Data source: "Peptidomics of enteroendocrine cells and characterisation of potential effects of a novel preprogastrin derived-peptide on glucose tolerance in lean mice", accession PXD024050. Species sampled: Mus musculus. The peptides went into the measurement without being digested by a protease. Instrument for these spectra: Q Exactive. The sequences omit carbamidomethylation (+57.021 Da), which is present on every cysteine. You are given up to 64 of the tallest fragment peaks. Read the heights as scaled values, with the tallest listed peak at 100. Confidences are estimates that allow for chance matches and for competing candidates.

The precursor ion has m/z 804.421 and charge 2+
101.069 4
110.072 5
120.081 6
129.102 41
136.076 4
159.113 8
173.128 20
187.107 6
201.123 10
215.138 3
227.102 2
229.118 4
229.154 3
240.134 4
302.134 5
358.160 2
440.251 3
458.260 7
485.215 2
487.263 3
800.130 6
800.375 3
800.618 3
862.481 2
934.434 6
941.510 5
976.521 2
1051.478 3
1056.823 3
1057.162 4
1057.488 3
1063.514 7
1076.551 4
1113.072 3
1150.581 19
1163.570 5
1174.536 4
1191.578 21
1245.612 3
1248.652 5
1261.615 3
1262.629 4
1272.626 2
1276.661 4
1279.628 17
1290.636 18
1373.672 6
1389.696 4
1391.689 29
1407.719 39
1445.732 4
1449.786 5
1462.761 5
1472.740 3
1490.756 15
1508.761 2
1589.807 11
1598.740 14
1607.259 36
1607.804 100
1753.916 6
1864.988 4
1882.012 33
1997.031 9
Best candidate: TVKESSNFRNIDVV (prob. 99%)
Calculated mass: 1606.8315 Da | Matched intensity: 32% | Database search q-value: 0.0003 | Source protein: Fatty acid-binding protein, intestinal (Fabp2, P55050) | Protein positions: 49-62 | Protein's organism: Mus musculus | Order not fixed by the main ion series: T1-V2, F8-N10
Assigned peaks: 862.481 is y_7; 976.521 is y_8; 1150.581 is y_10; 1279.628 is y_11; 1407.719 is y_12; 201.123 is b_2; 458.260 is b_4; 1163.570 is b_10; 1276.661 is b_11; 1391.689 is b_12; 1490.756 is b_13; 1261.615 is y_11-H2O; 440.251 is b_4-H2O; 1373.672 is b_12-H2O; 1472.740 is b_13-H2O; 173.128 is a_2; 1462.761 is a_13; 120.081 is imm. F; 1262.629 is y_11-H2O isotope